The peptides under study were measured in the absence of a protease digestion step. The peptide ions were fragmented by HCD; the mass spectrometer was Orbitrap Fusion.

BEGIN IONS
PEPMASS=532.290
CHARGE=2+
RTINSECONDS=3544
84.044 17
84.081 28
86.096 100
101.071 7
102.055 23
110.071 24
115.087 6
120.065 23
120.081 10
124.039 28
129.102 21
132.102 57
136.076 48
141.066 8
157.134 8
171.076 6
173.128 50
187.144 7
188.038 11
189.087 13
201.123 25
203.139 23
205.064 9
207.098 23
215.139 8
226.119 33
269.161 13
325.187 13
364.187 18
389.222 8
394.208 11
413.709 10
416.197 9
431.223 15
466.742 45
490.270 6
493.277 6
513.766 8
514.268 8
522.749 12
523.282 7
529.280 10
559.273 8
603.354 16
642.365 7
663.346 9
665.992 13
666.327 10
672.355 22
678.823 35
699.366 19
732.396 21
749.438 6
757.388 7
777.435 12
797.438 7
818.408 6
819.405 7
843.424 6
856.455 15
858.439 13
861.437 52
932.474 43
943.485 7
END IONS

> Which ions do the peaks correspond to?
86.096 → immonium L/I
132.102 → y1
861.437 → b7
466.742 → b8^2
932.474 → b8
84.081 → immonium K-NH3
102.055 → immonium E
203.139 → y2
732.396 → b6
84.044 → immonium E-H2O
603.354 → b5
431.223 → b7^2
389.222 → b3
523.282 → precursor-H2O^2
797.438 → b7-CH4SO
490.270 → b4
843.424 → b7-H2O

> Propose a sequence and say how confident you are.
{"KM(+15.99)ITIEEAL": 0.99}